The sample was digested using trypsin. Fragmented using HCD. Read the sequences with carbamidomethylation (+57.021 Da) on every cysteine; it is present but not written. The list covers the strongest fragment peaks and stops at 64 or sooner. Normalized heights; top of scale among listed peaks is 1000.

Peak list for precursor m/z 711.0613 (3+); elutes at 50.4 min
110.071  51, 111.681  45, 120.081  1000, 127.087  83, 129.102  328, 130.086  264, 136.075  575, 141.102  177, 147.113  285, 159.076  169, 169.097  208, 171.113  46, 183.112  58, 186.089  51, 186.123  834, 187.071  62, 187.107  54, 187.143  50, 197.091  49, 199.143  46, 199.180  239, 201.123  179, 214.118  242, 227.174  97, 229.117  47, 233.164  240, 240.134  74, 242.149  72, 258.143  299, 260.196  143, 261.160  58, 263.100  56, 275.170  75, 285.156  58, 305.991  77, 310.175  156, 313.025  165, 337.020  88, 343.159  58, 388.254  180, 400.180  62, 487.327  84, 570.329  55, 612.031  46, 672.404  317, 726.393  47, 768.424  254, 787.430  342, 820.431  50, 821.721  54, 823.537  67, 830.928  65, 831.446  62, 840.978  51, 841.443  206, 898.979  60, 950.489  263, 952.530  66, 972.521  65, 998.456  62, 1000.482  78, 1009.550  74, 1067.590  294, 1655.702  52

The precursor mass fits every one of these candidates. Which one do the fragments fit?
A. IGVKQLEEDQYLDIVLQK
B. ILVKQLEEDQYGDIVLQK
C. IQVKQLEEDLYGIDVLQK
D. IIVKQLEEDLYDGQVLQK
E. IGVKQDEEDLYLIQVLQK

D, IIVKQLEEDLYDGQVLQK.

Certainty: 90%
Fragment ions:
147.113 y_1 +K
275.170 y_2 +Q
388.254 y_3 +L
487.327 y_4 +V
672.404 y_6 +GQ
787.430 y_7 +D
950.489 y_8 +Y
1009.550 y_17++
227.174 b_2 +II
129.102 y_1-H2O
130.086 y_1-NH3
258.143 y_2-NH3
199.180 a_2
285.156 int. GQV
400.180 int. DGQV
136.075 Y immonium